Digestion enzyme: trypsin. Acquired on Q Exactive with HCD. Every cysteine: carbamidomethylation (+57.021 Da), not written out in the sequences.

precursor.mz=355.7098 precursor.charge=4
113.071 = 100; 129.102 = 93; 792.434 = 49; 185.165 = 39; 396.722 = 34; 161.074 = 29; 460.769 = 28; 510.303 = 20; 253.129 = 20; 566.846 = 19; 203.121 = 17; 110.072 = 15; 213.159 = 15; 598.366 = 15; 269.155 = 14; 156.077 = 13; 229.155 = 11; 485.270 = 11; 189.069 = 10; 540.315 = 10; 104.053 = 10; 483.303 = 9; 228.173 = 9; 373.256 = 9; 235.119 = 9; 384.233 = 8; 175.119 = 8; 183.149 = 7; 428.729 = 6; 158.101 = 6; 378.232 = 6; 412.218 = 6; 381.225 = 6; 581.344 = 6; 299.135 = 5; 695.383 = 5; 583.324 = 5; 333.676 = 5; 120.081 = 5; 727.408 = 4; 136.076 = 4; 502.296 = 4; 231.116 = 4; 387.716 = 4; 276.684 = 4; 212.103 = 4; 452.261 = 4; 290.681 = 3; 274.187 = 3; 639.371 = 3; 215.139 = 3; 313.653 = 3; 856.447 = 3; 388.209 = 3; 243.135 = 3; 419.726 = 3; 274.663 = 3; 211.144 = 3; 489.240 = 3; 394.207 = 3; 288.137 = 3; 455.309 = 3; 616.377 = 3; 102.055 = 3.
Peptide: GMVLVKPNSIKPH (very high)
PTMs: none | Theoretical neutral mass: 1418.8068 Da | Precursor mass error: +2.3 ppm
Marked peaks: y1 (156.077), y2 (253.129), y3 (381.225), y5 (581.344), y6 (695.383), y7 (792.434), y7++ (396.722), y8++ (460.769), y9++ (510.303), y10++ (566.846), y10+++ (378.232), y11++ (616.377), b2 (189.069), b3 (288.137), y2-H2O (235.119), y7-H2O++ (387.716), y7-NH3++ (388.209), a2 (161.074), internal PNS (299.135), internal PNSI (412.218), internal PNSIK (540.315), Imm-M (104.053), Imm-H (110.072)